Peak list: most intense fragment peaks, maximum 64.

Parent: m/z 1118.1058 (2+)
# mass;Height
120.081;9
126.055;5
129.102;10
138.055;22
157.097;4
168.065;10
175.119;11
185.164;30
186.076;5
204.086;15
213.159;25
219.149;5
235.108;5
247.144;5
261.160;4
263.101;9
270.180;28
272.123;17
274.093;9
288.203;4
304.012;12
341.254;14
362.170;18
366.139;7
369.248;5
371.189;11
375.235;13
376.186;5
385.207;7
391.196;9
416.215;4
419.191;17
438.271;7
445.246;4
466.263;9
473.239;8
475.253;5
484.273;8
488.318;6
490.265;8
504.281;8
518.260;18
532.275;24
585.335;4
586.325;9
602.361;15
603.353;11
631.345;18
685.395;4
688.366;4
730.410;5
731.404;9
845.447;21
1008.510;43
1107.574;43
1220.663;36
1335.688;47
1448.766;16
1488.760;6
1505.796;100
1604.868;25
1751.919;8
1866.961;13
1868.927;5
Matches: {"LVGVDFVGLDIVYNENLSLR": 0.99}
Chemical formula: C102H163N25O31 | Theoretical neutral mass: 2234.1947 Da | Mass error: +1.1 ppm | Intensity explained: 77% | Bonds covered: 18 of 19 | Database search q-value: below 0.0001 | Neutral mass: 2234.197 Da
Ion assignments:
mz,ion
1505.796,y13
1335.688,y11
1008.510,y8
1107.574,y9
1220.663,y10
185.164,a2
270.180,b3
1604.868,y14
213.159,b2
845.447,y7
631.345,b6
362.170,internal VDF
419.191,internal GVDF
272.123,internal GVD
1448.766,y12
602.361,y5
341.254,a4
1866.961,y16
375.235,y3
175.119,y1
371.189,internal VGVD
603.353,a6
129.102,internal VG-CO
466.263,b5-H2O
263.101,internal DF
120.081,imm. F
731.404,y6
484.273,b5
1751.919,y15
490.265,internal IVYN
385.207,internal VGLD
1488.760,y13-NH3
488.318,y4
235.108,internal DF-CO
247.144,internal FV
369.248,b4
219.149,internal FV-CO
730.410,b7
585.335,y5-NH3
288.203,y2
157.097,internal VG

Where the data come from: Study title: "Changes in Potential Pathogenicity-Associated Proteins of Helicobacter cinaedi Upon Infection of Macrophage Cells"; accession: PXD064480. The sample material stems from Helicobacter cinaedi CCUG 18818 = ATCC BAA-847. Sample details: strain: ATCC BAA-847. Proteolysis: trypsin. Recorded on Q Exactive HF.